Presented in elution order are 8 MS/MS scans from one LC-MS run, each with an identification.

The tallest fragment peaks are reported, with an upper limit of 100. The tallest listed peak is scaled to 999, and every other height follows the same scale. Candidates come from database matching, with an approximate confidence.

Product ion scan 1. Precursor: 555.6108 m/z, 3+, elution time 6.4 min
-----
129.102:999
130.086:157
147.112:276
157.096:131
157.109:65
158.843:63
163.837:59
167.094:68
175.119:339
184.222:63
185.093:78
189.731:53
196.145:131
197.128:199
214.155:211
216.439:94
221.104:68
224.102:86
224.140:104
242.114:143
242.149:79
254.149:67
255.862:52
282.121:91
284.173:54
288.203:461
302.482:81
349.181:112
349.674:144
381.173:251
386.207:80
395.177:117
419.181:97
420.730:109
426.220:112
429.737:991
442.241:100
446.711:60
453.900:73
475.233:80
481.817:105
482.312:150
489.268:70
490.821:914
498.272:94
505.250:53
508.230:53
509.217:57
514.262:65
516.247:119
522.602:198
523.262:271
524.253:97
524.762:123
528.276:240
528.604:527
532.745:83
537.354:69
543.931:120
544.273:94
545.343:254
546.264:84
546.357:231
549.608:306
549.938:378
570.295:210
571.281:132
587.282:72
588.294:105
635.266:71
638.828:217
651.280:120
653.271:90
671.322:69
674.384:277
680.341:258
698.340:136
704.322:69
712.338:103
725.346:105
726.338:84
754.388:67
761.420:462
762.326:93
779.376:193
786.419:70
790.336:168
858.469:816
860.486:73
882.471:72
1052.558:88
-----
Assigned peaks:
175.119 → y1
288.203 → y2
545.343 → y4
674.384 → y5
761.420 → y6
858.469 → y7
429.737 → y7^2+
498.272 → y8^2+
1052.558 → y9
570.295 → y10^2+
638.828 → y11^2+
426.220 → y11^3+
712.338 → y12^2+
475.233 → y12^3+
242.149 → b2
157.109 → y1-H2O
420.730 → y7-H2O^2+
489.268 → y8-H2O^2+
680.341 → y12-CH4SO^2+
224.140 → b2-H2O
508.230 → b4-H2O
509.217 → b4-NH3
653.271 → b6-NH3
790.336 → b7-NH3
395.177 → b7-H2O^2+
214.155 → a2
549.608 → precursor-H2O^3+
549.938 → precursor-NH3^3+
282.121 → int HSG
419.181 → int HSGH
Top candidate: QLM[Oxidation]HSGHPSEKEIR (confidence 99%)
Mods: oxidation on M3; Theoretical neutral mass: 1663.8100 Da; Explained intensity: 43%; Bond coverage: 11 of 13; Taxon: Rattus norvegicus; Residues whose order the peaks leave open: Q1-L2, K11-E12

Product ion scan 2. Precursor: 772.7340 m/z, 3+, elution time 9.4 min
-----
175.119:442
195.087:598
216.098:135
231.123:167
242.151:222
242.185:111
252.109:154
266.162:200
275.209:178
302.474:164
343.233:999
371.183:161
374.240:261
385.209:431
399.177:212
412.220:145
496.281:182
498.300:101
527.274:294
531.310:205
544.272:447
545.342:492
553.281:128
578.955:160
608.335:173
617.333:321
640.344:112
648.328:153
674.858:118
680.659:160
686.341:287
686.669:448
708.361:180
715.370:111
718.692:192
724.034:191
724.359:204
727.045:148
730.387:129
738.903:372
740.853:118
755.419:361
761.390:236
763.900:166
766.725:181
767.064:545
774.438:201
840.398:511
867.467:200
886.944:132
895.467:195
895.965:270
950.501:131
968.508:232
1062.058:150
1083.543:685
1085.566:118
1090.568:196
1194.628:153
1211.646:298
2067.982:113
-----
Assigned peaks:
374.240 → y3
640.344 → y5
867.467 → y7
1083.543 → y9
1211.646 → y10
674.858 → y11^2+
738.903 → y12^2+
895.467 → y15^2+
727.045 → y19^3+
195.087 → b2
252.109 → b3
399.177 → b4
527.274 → b5
840.398 → b8
968.508 → b9
553.281 → b10^2+
617.333 → b11^2+
242.185 → y2-H2O
1194.628 → y10-NH3
730.387 → y12-NH3^2+
886.944 → y15-NH3^2+
950.501 → b9-H2O
544.272 → b10-H2O^2+
608.335 → b11-H2O^2+
371.183 → a4
766.725 → precursor-H2O^3+
767.064 → precursor-NH3^3+
266.162 → int KH
895.965 → y15^2+ 13C
Top candidate: HGGFKPTDKHKTDLNHENLK (confidence 99%)
Mods: none; Theoretical neutral mass: 2315.1771 Da; Explained intensity: 50%; Bond coverage: 12 of 19; Taxon: Rattus norvegicus; Residues whose order the peaks leave open: P6-D8, T12-D13, L14-N15, H16-E17, N18-K20

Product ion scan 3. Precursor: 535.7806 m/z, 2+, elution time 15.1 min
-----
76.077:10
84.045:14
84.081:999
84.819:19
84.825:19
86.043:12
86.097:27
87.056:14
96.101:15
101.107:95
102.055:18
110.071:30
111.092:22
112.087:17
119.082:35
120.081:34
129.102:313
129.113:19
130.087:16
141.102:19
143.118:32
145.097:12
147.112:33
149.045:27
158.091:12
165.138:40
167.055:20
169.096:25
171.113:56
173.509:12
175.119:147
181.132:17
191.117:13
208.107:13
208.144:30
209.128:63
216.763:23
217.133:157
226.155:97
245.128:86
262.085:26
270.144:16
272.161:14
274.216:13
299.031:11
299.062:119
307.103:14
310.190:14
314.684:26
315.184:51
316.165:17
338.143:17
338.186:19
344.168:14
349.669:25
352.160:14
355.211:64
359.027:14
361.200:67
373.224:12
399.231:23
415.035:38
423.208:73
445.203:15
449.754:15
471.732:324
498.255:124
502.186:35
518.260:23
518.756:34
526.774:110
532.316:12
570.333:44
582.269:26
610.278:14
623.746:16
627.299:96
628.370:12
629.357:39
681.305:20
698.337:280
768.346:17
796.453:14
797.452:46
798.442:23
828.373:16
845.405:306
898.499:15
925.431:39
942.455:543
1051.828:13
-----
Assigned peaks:
175.119 → y1
361.200 → y2
498.255 → y3
627.299 → y4
698.337 → y5
349.669 → y5^2+
845.405 → y6
423.208 → y6^2+
942.455 → y7
471.732 → y7^2+
226.155 → b2
373.224 → b3
158.091 → y1-NH3
344.168 → y2-NH3
610.278 → y4-NH3
681.305 → y5-NH3
828.373 → y6-NH3
925.431 → y7-NH3
208.144 → b2-H2O
209.128 → b2-NH3
355.211 → b3-H2O
101.107 → a1
526.774 → precursor-H2O^2+
217.133 → int PF-CO
245.128 → int PF
316.165 → int PFA
338.143 → int AEH
582.269 → int PFAEH
768.346 → int PFAEHW
84.045 → imm. E-H2O
84.081 → imm. K-NH3
102.055 → imm. E
110.071 → imm. H
112.087 → imm. R-NH3
120.081 → imm. F
129.113 → imm. R
Top candidate: KPFAEHWR (confidence 99%)
Mods: none; Theoretical neutral mass: 1069.5457 Da; Explained intensity: 71%; Bond coverage: 7 of 7; Taxon: Rattus norvegicus; Residues whose order the peaks leave open: none

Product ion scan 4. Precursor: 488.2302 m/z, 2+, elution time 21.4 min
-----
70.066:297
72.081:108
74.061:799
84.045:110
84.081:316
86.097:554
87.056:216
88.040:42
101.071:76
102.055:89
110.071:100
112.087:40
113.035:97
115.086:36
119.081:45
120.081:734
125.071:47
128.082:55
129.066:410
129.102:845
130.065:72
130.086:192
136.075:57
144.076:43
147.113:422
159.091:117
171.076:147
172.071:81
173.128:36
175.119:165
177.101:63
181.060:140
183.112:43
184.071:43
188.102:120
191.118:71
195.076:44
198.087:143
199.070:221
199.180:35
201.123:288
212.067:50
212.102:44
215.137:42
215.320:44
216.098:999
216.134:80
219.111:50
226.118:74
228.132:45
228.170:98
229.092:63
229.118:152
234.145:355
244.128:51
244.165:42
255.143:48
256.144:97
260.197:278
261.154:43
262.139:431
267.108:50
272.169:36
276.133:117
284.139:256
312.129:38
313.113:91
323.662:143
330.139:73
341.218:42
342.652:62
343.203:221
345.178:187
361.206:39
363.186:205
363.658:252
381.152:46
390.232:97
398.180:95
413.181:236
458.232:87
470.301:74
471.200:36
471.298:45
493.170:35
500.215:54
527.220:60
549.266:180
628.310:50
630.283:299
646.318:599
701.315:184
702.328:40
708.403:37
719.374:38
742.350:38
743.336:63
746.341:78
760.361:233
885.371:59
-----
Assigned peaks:
147.113 → y1
234.145 → y2
363.186 → y3
549.266 → y4
646.318 → y5
323.662 → y5^2+
760.361 → y6
216.098 → b2
330.139 → b3
129.102 → y1-H2O
130.086 → y1-NH3
216.134 → y2-H2O
345.178 → y3-H2O
628.310 → y5-H2O
742.350 → y6-H2O
743.336 → y6-NH3
198.087 → b2-H2O
199.070 → b2-NH3
312.129 → b3-H2O
313.113 → b3-NH3
74.061 → a1
188.102 → a2
398.180 → int NPW
413.181 → int PWE
500.215 → int PWES
70.066 → imm. P
84.045 → imm. E-H2O
84.081 → imm. K-NH3
87.056 → imm. N
102.055 → imm. E
159.091 → imm. W
Top candidate: TNNPWESK (confidence 99%)
Mods: none; Theoretical neutral mass: 974.4458 Da; Explained intensity: 50%; Bond coverage: 6 of 7; Taxon: Rattus norvegicus; Residues whose order the peaks leave open: T1-N2

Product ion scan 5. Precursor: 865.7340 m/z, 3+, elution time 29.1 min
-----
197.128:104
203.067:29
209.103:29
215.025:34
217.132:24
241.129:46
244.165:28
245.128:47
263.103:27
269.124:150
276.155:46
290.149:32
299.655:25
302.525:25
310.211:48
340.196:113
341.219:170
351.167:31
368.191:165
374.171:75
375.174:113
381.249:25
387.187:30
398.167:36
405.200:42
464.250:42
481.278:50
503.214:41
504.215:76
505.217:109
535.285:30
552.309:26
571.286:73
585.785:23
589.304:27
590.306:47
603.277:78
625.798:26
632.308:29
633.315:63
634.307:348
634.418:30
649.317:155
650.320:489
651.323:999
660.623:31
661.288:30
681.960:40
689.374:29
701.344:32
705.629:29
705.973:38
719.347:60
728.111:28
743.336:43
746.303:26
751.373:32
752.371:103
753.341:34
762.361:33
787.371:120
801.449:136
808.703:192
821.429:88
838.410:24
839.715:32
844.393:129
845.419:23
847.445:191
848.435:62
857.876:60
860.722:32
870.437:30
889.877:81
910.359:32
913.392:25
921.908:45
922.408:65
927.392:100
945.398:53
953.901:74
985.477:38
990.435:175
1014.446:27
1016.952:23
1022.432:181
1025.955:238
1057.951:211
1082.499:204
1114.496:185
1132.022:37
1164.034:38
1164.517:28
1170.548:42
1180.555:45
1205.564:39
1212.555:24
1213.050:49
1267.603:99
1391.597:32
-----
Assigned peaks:
290.149 → y2
1205.564 → y10
603.277 → y10^2+
889.877 → y15^2+
953.901 → y16^2+
1022.432 → y17^2+
1057.951 → y18^2+
1114.496 → y19^2+
1164.034 → y20^2+
1212.555 → y21^2+
808.703 → y21^3+
269.124 → b3
368.191 → b4
481.278 → b5
552.309 → b6
689.374 → b7
571.286 → y10-CH4SO^2+
857.876 → y15-CH4SO^2+
921.908 → y16-CH4SO^2+
945.398 → y16-NH3^2+
990.435 → y17-CH4SO^2+
1025.955 → y18-CH4SO^2+
1082.499 → y19-CH4SO^2+
1180.555 → y21-CH4SO^2+
351.167 → b4-NH3
464.250 → b5-NH3
535.285 → b6-NH3
844.393 → b16-H2O^2+
241.129 → a3
340.196 → a4
310.211 → int PVI
381.249 → int PVIA
922.408 → y16-CH4SO^2+ 13C
1213.050 → y21^2+ 13C
Top candidate: GNPVIAHQEEAEDVSEEAPM[Oxidation]RDR (confidence 90%)
Mods: oxidation on M20; Theoretical neutral mass: 2594.1667 Da; Explained intensity: 37%; Bond coverage: 9 of 22; Residues whose order the peaks leave open: G1-N2, E9-D13, V14-R21, D22-R23
Likely co-fragmented peptide: SDFDPGQDTYQHPPK (2+, m/z 866.38): b2 203.067, y2 244.165, y3 341.219, y8 985.477, y10 1170.548, y11 1267.603

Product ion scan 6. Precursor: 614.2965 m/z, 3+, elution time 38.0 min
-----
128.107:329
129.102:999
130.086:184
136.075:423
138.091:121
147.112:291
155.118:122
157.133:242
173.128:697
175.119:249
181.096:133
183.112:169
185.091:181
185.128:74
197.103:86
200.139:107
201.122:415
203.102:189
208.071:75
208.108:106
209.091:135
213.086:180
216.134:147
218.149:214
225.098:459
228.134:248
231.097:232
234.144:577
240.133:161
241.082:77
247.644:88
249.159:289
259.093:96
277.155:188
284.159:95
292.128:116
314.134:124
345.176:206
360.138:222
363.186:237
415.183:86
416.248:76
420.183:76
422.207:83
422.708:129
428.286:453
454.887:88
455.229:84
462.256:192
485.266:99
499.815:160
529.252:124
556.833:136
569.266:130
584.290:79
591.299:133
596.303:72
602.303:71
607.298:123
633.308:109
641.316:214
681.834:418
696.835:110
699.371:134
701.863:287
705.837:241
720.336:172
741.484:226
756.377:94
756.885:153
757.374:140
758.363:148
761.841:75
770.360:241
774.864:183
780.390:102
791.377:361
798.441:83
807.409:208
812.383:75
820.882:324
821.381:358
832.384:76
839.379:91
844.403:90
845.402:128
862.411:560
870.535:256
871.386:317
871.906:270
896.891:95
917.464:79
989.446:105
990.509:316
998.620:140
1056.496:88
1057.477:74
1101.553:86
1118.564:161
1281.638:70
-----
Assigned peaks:
147.112 → y1
234.144 → y2
363.186 → y3
462.256 → y4
591.299 → y5
720.336 → y6
791.377 → y7
862.411 → y8
990.509 → y9
1118.564 → y10
1281.638 → y11
641.316 → y11^2+
705.837 → y12^2+
770.360 → y13^2+
820.882 → y14^2+
201.122 → b2
129.102 → y1-H2O
130.086 → y1-NH3
216.134 → y2-H2O
345.176 → y3-H2O
844.403 → y8-H2O
422.708 → y8-H2O^2+
696.835 → y12-H2O^2+
761.841 → y13-NH3^2+
183.112 → b2-H2O
284.159 → b3-H2O
839.379 → b15-NH3^2+
173.128 → a2
360.138 → int TEE
136.075 → imm. Y
821.381 → y14^2+ 13C
Top candidate: VTTEEYQKAAEEVESK (confidence 99%)
Mods: none; Theoretical neutral mass: 1839.8738 Da; Explained intensity: 44%; Bond coverage: 14 of 15; Residues whose order the peaks leave open: V1-T2

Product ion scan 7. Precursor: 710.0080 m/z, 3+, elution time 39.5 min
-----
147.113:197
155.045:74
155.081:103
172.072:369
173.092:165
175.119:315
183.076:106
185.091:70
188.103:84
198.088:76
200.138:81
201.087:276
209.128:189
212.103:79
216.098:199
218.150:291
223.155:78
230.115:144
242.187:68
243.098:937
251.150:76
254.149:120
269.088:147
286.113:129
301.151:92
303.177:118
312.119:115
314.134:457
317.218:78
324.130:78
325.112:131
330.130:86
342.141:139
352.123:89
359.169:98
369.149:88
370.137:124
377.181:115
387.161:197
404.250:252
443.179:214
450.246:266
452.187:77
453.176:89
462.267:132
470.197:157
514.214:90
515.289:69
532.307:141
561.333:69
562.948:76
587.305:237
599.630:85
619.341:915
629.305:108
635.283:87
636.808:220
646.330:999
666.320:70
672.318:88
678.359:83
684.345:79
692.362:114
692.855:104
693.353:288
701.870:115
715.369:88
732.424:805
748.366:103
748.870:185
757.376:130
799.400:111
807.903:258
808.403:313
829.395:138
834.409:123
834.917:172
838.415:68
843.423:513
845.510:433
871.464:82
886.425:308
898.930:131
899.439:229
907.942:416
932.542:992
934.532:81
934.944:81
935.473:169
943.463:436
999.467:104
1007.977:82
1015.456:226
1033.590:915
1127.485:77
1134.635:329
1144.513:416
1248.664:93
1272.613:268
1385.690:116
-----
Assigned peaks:
175.119 → y1
303.177 → y2
450.246 → y3
587.305 → y4
715.369 → y5
886.425 → y7
1144.513 → y9
1272.613 → y10
636.808 → y10^2+
1385.690 → y11
693.353 → y11^2+
757.376 → y12^2+
807.903 → y13^2+
843.423 → y14^2+
907.942 → y15^2+
943.463 → y16^2+
629.305 → y16^3+
1007.977 → y17^2+
243.098 → b2
314.134 → b3
443.179 → b4
514.214 → b5
1127.485 → y9-NH3
684.345 → y11-H2O^2+
748.366 → y12-H2O^2+
748.870 → y12-NH3^2+
834.409 → y14-H2O^2+
834.917 → y14-NH3^2+
898.930 → y15-H2O^2+
899.439 → y15-NH3^2+
934.944 → y16-NH3^2+
999.467 → y17-NH3^2+
301.151 → int ATQ
312.119 → int EAE-H2O
330.130 → int EAE
808.403 → y13^2+ 13C
Top candidate: [Acetyl]-AEAEATQLKEEGNQHFQR (confidence 99%)
Mods: acetylation on the N-terminus; Theoretical neutral mass: 2126.9981 Da; Explained intensity: 40%; Bond coverage: 15 of 17; Taxon: Rattus norvegicus; Residues whose order the peaks leave open: G12-N13
Likely co-fragmented peptide: GNNTTSLLSQSVAK (2+, m/z 710.38): y1 147.113, b2 172.072, y2 218.150, b3 286.113, y3 317.218, b4 387.161, y4 404.250, y5 532.307, y6 619.341, y7 732.424, y8 845.510, y9 932.542, y10 1033.590, y11 1134.635

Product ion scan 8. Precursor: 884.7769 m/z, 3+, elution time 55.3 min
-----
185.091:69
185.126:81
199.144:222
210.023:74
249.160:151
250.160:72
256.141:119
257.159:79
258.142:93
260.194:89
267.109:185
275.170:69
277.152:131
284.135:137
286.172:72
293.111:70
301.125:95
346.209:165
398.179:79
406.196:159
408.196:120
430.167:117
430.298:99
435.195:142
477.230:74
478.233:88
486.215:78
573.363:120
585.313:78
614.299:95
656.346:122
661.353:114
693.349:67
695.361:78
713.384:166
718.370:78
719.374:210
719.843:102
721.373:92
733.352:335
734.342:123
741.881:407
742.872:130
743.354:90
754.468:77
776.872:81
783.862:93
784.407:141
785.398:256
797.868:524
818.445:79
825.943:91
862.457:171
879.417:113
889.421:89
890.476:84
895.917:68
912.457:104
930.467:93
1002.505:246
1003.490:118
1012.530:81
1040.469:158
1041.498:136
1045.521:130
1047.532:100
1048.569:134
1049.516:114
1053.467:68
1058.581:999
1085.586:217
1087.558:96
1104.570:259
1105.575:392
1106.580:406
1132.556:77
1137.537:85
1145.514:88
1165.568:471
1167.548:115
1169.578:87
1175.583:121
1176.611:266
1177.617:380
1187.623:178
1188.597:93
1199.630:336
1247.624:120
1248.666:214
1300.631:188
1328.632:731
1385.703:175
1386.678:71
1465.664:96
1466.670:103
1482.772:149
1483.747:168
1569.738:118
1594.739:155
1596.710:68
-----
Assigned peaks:
275.170 → y2
346.209 → y3
573.363 → y5
862.457 → y8
1058.581 → y10
1187.623 → y11
435.195 → b3
889.421 → b6
1002.505 → b7
1165.568 → b8
1328.632 → b9
1465.664 → b10
733.352 → b10^2+
1594.739 → b11
797.868 → b11^2+
895.917 → b13^2+
1040.469 → b16^2+
257.159 → y2-H2O
258.142 → y2-NH3
585.313 → y11-H2O^2+
1300.631 → a9
486.215 → int PVSSD
1466.670 → b10 13C
Top candidate: RYDLLC[Nethylmaleimide]LYYHEPVSSDKVAQK (confidence 99%)
Mods: N-ethylmaleimide on C6; Theoretical neutral mass: 2651.3054 Da; Explained intensity: 34%; Bond coverage: 11 of 20; Taxon: Rattus norvegicus; Residues whose order the peaks leave open: R1-D3, L4-C6, P12-V13, S14-D16, K17-V18, Q20-K21

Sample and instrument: The analysed material came from Rattus norvegicus. Experimental condition: material: cardiac mitochondria; treatment: ex vivo ischemia-reperfusion; medium: hyperglycemic Krebs-Henseleit buffer. The protease used was trypsin. Spectrometer: Q Exactive HF.